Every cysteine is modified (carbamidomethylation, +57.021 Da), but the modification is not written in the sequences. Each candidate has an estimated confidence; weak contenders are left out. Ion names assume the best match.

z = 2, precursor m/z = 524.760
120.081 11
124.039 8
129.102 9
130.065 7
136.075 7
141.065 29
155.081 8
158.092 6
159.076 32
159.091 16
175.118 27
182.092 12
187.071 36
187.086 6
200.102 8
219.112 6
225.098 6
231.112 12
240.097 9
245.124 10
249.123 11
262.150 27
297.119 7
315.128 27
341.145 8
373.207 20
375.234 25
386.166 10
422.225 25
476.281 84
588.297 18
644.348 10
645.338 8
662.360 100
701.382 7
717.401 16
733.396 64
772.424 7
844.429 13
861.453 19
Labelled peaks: 158.092 [y1-17] | 159.076 [a2] | 159.091 [imm(W)] | 175.118 [y1] | 187.071 [b2] | 200.102 [QA internal] | 245.124 [y2-17] | 262.150 [y2] | 297.119 [b3-18] | 315.128 [b3] | 375.234 [y3] | 386.166 [b4] | 422.225 [y7-18^2+] | 476.281 [y4] | 644.348 [y5-18] | 645.338 [y5-17] | 662.360 [y5] | 733.396 [y6] | 844.429 [y7-17] | 861.453 [y7]
Peptide: GEQAWTLSR selected as M+1 90%
Modifications: none | Calculated monoisotopic mass: 1046.5145 Da | Share of listed intensity explained: 72% | Bond coverage: 7 of 8 | From protein: Protein zyg-11 homolog B (ZYG11B, Q9C0D3) | Observed mass: 1047.505 Da (M+1 peak)

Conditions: The sample was sourced from Homo sapiens. Enzymatic digestion was performed using trypsin. Note that fragmentation was by HCD.